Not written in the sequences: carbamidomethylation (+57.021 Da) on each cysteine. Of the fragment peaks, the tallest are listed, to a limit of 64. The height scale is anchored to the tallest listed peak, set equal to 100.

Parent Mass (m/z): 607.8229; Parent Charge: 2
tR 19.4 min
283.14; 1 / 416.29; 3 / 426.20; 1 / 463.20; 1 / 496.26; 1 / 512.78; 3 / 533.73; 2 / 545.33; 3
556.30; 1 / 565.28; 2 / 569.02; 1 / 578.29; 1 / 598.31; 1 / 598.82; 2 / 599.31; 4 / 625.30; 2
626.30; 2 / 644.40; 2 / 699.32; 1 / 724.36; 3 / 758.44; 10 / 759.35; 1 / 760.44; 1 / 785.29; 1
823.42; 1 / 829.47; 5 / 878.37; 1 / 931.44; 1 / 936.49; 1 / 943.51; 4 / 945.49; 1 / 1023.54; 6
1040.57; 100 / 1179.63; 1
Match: SSPNANVEVVAK
Probability: 99%
Chemical formula: C51H87N15O19 | Monoisotopic mass: 1213.6303 Da | Species: Flavobacterium johnsoniae | Measured neutral mass: 1213.631 Da
Ion assignments:
416.29,y4
545.33,y5
598.82,precursor-H2O++
599.31,precursor-NH3++
625.30,PNANVE internal
644.40,y6
758.44,y7
829.47,y8
943.51,y9
1023.54,y10-NH3
1040.57,y10

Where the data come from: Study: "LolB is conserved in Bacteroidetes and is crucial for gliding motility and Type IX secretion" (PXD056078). Sample species: Flavobacterium johnsoniae. Proteins were proteolysed with trypsin. Recorded on timsTOF Pro.